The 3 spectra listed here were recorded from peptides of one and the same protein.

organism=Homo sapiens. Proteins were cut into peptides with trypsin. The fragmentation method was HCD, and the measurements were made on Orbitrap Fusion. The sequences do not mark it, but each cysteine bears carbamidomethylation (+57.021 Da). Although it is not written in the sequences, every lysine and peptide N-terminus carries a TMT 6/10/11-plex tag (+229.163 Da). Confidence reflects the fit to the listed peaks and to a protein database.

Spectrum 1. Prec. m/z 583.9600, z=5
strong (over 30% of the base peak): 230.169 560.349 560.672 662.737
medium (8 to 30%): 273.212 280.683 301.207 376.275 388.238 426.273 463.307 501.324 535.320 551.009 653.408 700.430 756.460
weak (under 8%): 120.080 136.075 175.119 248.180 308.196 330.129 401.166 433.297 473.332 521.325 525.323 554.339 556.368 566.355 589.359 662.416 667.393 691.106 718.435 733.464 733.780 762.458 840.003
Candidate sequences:
  TKYPTQSGKPPLLVSAPSK [very strong]
Fragment ions:
mz,ion
376.275,y_1
463.307,y_2
560.349,y_3
280.683,y_3++
718.435,y_5
426.273,b_3++
525.323,b_5++
589.359,b_6++
840.003,b_9++
662.737,b_12+++
700.430,b_13+++
733.464,b_14+++
762.458,b_15+++
308.196,internal PPL
521.325,internal KY
136.075,imm(Y)
230.169,intact tag

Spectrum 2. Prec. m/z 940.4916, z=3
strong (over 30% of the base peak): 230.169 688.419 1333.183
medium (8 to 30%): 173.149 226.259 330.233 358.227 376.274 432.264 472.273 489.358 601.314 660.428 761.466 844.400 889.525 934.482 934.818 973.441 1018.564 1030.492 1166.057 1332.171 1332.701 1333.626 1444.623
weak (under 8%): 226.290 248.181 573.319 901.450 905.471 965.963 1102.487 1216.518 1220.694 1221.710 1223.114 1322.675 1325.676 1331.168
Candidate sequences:
  QNENEEENLDKEQTGNLK [very strong]
Fragment ions:
mz,ion
376.274,y_1
489.358,y_2
660.428,y_4
761.466,y_5
889.525,y_6
1018.564,y_7
688.419,y_8++
358.227,b_1
472.273,b_2
601.314,b_3
844.400,b_5
973.441,b_6
1102.487,b_7
1216.518,b_8
1444.623,b_10
901.450,b_11++
965.963,b_12++
1166.057,b_16++
1223.114,y_17-NH3++
330.233,a_1
573.319,a_3
934.482,p-H2O+++
934.818,p-NH3+++
230.169,intact tag

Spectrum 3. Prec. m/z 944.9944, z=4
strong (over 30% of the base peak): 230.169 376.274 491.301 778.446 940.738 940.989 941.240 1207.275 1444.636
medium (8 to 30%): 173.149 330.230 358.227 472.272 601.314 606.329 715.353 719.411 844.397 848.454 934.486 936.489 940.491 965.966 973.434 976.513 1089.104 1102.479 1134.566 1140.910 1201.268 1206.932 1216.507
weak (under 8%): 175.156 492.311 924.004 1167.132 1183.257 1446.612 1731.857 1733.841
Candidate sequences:
  QNENEEENLDKEQTGNLKQELDDK [very strong]
Fragment ions:
mz,ion
376.274,y_1
491.301,y_2
606.329,y_3
719.411,y_4
848.454,y_5
976.513,y_6
778.446,y_14+++
358.227,b_1
472.272,b_2
601.314,b_3
715.353,b_4
844.397,b_5
973.434,b_6
1102.479,b_7
1444.636,b_10
965.966,b_12++
934.486,b_18+++
1134.566,b_23+++
330.230,a_1
940.491,p-H2O++++
940.738,p-NH3++++
230.169,intact tag
940.989,p-NH3++++ isotope
941.240,p-NH3++++ 2nd isotope

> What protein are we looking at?
ATP-dependent RNA helicase DDX24 (DDX24, Q9GZR7).

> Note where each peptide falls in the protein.
QNENEEENLDKEQTGNLK (353-370), QNENEEENLDKEQTGNLKQELDDK (353-376), TKYPTQSGKPPLLVSAPSK (807-825).

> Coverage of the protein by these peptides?
Sequence coverage is 5% (43 of 859 residues).